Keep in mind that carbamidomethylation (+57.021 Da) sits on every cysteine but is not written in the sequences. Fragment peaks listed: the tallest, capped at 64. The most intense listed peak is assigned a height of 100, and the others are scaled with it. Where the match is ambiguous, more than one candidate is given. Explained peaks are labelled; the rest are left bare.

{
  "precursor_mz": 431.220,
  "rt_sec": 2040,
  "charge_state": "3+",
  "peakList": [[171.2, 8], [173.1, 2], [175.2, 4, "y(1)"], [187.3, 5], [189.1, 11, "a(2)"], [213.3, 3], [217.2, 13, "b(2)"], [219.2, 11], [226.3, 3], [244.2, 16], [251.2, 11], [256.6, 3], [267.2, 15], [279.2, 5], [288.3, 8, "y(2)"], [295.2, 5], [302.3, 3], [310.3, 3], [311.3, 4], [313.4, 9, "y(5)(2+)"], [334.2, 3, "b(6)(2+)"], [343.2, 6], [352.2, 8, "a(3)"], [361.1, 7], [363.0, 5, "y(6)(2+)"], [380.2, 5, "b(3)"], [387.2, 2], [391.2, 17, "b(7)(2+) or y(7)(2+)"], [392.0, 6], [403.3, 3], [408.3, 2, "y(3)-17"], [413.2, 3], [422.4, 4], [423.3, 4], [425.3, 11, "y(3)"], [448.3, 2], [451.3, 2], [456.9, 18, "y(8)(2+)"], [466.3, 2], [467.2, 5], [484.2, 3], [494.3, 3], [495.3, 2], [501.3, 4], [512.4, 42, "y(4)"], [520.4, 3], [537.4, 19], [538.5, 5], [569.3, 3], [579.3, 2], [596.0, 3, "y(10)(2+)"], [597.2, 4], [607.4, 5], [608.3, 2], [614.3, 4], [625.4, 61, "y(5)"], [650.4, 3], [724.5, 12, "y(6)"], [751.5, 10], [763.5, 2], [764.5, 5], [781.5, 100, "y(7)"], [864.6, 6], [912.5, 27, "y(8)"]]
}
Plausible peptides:
* TDYMGVLSHLR: 0.99
Matched intensity: 61%
Cleavages seen: 10 of 10
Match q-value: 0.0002
Precursor neutral mass: 1290.638 Da

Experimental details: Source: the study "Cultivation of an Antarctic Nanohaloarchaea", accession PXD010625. Experimental condition: run type: fraction series; organism: Candidatus Nanohaloarchaeum antarcticus with Halorubrum lacusprofundi (enrichment co-culture); material: cells (whole cell protein extract); extract: SDS-PAGE gel slice, in-gel trypsin digest; fraction: gel slice 52-95 kDa. The sample was digested using trypsin. The data come from Orbitrap Fusion Lumos. Fragment m/z values are accurate only to about 0.5.